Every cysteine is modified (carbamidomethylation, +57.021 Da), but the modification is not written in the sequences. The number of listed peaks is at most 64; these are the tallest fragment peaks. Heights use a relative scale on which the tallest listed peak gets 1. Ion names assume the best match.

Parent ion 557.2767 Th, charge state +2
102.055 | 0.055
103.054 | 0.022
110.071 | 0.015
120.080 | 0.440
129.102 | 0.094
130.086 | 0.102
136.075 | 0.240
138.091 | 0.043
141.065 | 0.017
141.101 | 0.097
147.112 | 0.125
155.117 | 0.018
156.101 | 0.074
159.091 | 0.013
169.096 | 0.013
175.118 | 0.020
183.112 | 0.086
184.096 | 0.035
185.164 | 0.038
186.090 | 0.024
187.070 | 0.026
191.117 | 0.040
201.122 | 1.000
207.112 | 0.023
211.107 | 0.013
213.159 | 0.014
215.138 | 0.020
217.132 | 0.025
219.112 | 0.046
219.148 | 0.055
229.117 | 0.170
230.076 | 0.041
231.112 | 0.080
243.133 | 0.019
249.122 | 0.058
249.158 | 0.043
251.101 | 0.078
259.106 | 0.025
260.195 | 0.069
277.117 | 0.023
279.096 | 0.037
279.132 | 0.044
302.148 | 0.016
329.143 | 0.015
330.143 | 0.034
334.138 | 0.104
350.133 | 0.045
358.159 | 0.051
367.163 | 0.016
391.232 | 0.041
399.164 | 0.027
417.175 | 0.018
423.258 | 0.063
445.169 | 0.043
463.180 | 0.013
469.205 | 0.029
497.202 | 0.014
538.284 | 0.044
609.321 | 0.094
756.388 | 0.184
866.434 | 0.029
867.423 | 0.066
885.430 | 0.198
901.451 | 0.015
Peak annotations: y1 147.112, y2 260.195, y3 423.258, y4 538.284, y5 609.321, y6 756.388, y7 885.430, b2 229.117, b3 358.159, y1-H2O 129.102, y1-NH3 130.086, y7-H2O 867.423, b2-H2O 211.107, a2 201.122, internal-AD 187.070, internal-FA-CO 191.117, internal-LE-CO 215.138, internal-FA 219.112, internal-LE 243.133, internal-EF-CO 249.122, internal-DY-CO 251.101, internal-EF-H2O 259.106, internal-EF 277.117, internal-DY 279.096, internal-FAD 334.138, internal-ADY 350.133, internal-EFAD 463.180, internal-FADY 497.202, imm E 102.055, imm F 120.080, imm Y 136.075
Call: DLEFADYLK, probability 99%
Modified residues: none
Molecular formula: C52H76N10O17
Precursor error: -0.1 ppm
Intensity explained: 76%
Backbone bonds with an ion: 7 of 8
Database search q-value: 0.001
From protein: Carboxylic ester hydrolase (Bma-ace-3, A0A0H5S7R0)
Position in protein: 555-563
Observed mass: 1112.539 Da

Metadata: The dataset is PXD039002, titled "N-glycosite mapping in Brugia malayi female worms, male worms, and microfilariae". organism=Brugia malayi. Sample conditions: material: microfilariae; time: microfilariae; treatment: PNGase F deglycosylation in 18O water; extract: total tryptic peptides (no enrichment). The peptides come from proteins digested with trypsin. The mass spectrometer used was Q Exactive, with HCD as the fragmentation method.